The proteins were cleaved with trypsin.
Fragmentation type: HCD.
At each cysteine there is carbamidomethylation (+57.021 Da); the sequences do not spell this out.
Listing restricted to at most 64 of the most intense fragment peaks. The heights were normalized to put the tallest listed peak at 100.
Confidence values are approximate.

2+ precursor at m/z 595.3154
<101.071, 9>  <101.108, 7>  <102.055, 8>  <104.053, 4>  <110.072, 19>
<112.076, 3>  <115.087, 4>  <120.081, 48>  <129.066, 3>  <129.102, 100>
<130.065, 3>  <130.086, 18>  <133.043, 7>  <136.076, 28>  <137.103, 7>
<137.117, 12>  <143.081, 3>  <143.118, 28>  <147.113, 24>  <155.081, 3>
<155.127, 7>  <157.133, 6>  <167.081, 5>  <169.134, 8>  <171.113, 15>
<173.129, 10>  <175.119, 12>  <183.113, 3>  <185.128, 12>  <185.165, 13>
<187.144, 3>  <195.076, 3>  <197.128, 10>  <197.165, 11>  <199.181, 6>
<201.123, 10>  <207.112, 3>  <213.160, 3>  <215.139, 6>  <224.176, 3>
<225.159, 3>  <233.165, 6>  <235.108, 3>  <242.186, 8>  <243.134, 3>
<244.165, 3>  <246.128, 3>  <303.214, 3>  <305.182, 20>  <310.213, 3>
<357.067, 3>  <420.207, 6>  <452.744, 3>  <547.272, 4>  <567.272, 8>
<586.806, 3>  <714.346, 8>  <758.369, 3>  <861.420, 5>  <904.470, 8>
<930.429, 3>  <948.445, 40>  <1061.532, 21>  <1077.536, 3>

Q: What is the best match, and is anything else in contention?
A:
- KLSFFFDGTK	0.99

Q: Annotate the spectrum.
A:
- 147.113: y1
- 305.182: y3
- 420.207: y4
- 567.272: y5
- 714.346: y6
- 861.420: y7
- 948.445: y8
- 1061.532: y9
- 242.186: b2
- 129.102: y1-H2O
- 130.086: y1-NH3
- 930.429: y8-H2O
- 224.176: b2-H2O
- 225.159: b2-NH3
- 101.108: a1
- 586.806: parent-NH3^2
- 120.081: Imm-F